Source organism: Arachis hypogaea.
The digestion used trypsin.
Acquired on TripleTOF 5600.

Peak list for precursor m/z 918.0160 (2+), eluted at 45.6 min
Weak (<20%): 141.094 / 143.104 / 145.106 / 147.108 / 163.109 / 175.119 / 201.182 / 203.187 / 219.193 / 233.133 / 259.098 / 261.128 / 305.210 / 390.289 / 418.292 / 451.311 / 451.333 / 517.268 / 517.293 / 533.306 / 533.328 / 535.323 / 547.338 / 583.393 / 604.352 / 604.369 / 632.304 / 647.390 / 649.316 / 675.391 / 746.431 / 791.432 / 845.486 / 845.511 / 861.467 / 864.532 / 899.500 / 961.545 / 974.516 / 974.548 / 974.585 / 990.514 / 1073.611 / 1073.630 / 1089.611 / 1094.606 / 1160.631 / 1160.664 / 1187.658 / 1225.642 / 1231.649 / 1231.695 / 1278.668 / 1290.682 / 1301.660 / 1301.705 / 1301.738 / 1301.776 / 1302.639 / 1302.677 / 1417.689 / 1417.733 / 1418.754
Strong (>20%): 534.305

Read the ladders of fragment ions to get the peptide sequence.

Precursor m/z 918.0160 at 2+ works out to 1834.017 Da neutral mass.

y series (read from the C-terminus; start 19.018, water plus a proton):
y1 175.119: +156.101 = R
y ion 534.305: +359.186 = residues left unassigned
y ion 861.467: +327.162 = residues left unassigned
y ion 990.514: +129.047 = E
y ion 1160.631: +170.117 = perhaps A + V, or G + L/I (order unknown)
y ion 1231.649: +71.018 = A
Remaining mass between the last y ion and MH+: 603.38 = perhaps L/I + W, after taking off the terminal +304.21 (order unknown)

In the b series, reading runs from the N-terminus and begins at a proton (1.007):
b1 418.292: +417.285 = L/I with the terminal +304.21
b2 533.328: +115.036 = D
b3 604.369: +71.041 = A
b4 675.391: +71.022 = A
b5 746.431: +71.040 = A
b6 845.511: +99.080 = V
b7 974.548: +129.037 = E
b8 1073.611: +99.063 = V
b10 1301.738: +228.127 = perhaps D + L/I, or E + V (order unknown)

These singly charged ions give only part of the sequence: [iTRAQ8plex]-LDAAAVEV[228.127 Da][359.186 Da]R. Mass does not tell L from I, so L stands for either.

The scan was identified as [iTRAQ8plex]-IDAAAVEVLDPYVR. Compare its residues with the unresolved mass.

LD weighs 228.111, for the gap of 228.127.
PYV weighs 359.185, for the gap of 359.186.
Calculated mass 1834.014 Da; observed 1834.017 Da.

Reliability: firm, 99%
Peak annotations: y1 = 175.119 | b1 = 418.292 | y4-NH3 = 517.268 | b2 = 533.328 | y4 = 534.305 | b3 = 604.369 | y5-NH3 = 632.304 | b4 = 675.391 | b5 = 746.431 | b6 = 845.511 | y7 = 861.467 | b7 = 974.548 | y8 = 990.514 | b8 = 1073.611 | y9 = 1089.611 | y10 = 1160.631 | y11 = 1231.649 | b10 = 1301.738 | y13 = 1417.733